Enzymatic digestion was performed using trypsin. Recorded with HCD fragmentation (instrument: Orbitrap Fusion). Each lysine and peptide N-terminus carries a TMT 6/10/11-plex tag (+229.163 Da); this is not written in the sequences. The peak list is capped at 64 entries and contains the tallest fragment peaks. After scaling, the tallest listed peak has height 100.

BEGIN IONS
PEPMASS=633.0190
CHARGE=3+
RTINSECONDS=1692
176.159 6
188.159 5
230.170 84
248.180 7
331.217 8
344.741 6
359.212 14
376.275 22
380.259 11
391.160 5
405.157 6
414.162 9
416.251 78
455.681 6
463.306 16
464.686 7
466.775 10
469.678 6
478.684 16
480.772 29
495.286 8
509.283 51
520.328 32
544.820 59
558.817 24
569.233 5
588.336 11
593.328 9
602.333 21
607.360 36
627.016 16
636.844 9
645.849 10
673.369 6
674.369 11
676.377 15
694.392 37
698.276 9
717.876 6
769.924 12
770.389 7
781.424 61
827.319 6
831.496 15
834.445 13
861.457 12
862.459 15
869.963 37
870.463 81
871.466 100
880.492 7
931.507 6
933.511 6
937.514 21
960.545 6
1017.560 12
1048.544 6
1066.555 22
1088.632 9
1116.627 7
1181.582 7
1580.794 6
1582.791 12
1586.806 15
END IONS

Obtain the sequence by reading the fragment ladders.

The precursor, m/z 633.0190 with charge state 3+, has neutral mass 1896.035 Da.

y ions: C-terminus first, starting mass water plus a proton (19.018):
y1 376.275: +357.257 = K(+229.16)
y2 463.306: +87.031 = S
y3 520.328: +57.022 = G
y4 607.360: +87.032 = S
y5 694.392: +87.032 = S
y6 781.424: +87.032 = S
y7 880.492: +99.068 = V
y8 937.514: +57.022 = G
y9 1066.555: +129.041 = E
y10 1181.582: +115.027 = D
Intact peptide (MH+) less the final y ion: 715.46 = a gap that could be E + K(+229.16), after taking off the terminal +229.16

b ladder, read from the N-terminal end, beginning with a proton (1.007):
b1 359.212: +358.205 = E with the terminal +229.16
b3 831.496: +472.284 = a gap that could be D + K(+229.16)
b4 960.545: +129.049 = E
b5 1017.560: +57.015 = G
b6 1116.627: +99.067 = V

Between the cleavages of b 359.212 and y 1181.582, by the precursor mass: 357.26 = K(+229.16)

Matched to EKDEGVSSSGSK, 1896.041 Da calc.

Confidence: 0.99
Explained peaks: 376.275: y1 | 463.306: y2 | 520.328: y3 | 607.360: y4 | 694.392: y5 | 781.424: y6 | 880.492: y7 | 937.514: y8 | 1066.555: y9 | 1181.582: y10 | 769.924: y11++ | 359.212: b1 | 831.496: b3 | 416.251: b3++ | 960.545: b4 | 480.772: b4++ | 1017.560: b5 | 509.283: b5++ | 1116.627: b6 | 558.817: b6++ | 602.333: b7++ | 645.849: b8++ | 717.876: b10++ | 676.377: y5-H2O | 1048.544: y9-H2O | 593.328: b7-H2O++ | 636.844: b8-H2O++ | 331.217: a1 | 1088.632: a6 | 627.016: precursor-H2O+++ | 230.170: cleaved tag